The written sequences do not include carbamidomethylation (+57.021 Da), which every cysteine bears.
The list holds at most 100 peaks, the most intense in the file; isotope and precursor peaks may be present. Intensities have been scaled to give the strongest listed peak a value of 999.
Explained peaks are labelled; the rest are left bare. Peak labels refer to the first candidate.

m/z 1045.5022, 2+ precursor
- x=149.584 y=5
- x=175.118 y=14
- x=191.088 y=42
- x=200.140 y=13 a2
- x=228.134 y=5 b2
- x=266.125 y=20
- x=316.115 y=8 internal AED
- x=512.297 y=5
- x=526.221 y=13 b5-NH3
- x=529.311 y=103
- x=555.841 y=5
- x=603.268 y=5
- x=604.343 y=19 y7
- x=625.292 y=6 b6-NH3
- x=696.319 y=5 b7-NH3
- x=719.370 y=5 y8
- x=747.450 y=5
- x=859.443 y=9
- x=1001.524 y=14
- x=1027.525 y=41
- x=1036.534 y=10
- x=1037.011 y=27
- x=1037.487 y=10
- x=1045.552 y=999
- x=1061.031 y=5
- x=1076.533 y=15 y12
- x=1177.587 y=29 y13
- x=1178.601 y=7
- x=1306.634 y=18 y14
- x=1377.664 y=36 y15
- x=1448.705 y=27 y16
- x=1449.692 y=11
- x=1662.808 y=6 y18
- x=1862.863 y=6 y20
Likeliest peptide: QVAEDVAAETGTAQDAGGSGKK
Confidence: very likely
Mods: none
Calculated mass: 2088.9924 Da
Share of listed intensity explained: 14%
Cleavages seen: 9 of 21
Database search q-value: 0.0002
Protein match: DNA ligase-like protein (SRIMR7_08175, A0ABY3YWB2)
Taxon: Streptomyces rimosus
Precursor neutral mass: 2088.990 Da

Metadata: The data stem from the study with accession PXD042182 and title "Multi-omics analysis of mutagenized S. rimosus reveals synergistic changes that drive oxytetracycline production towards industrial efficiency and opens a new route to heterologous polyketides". Species sampled: Streptomyces rimosus subsp. rimosus. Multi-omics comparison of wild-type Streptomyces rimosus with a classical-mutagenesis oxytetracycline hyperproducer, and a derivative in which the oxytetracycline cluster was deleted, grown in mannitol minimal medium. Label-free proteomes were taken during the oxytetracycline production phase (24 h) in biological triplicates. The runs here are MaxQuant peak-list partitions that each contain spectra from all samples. The sample: material: cells. Digestion: trypsin. MS/MS acquired on Q Exactive HF. Fragments with a clear isotope pattern were recalculated as singly charged ions.